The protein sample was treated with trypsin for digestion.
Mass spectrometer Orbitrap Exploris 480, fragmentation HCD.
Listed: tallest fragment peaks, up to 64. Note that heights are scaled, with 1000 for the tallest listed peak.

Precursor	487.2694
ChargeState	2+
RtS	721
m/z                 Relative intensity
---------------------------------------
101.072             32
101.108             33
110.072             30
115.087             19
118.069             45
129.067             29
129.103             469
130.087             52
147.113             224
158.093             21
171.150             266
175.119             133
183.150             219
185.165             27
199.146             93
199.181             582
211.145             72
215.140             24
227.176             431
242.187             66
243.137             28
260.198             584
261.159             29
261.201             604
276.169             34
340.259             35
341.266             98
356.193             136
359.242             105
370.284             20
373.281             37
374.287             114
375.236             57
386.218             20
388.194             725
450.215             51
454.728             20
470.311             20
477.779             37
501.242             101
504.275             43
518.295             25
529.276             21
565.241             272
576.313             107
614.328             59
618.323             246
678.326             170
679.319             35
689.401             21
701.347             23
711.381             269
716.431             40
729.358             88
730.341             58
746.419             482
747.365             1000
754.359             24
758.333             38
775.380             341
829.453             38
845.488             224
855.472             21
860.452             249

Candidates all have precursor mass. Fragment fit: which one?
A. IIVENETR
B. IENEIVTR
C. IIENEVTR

The peptide is IIENEVTR (C). Matched b and y ions stand at 5 for A, 5 for B and 8 for C.

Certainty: highly likely
Peak assignments:
m/z 158.093: y1-NH3
m/z 175.119: y1
m/z 199.181: a2
m/z 227.176: b2
m/z 276.169: y2
m/z 375.236: y3
m/z 504.275: y4
m/z 618.323: y5
m/z 729.358: y6-H2O
m/z 730.341: y6-NH3
m/z 747.365: y6
m/z 860.452: y7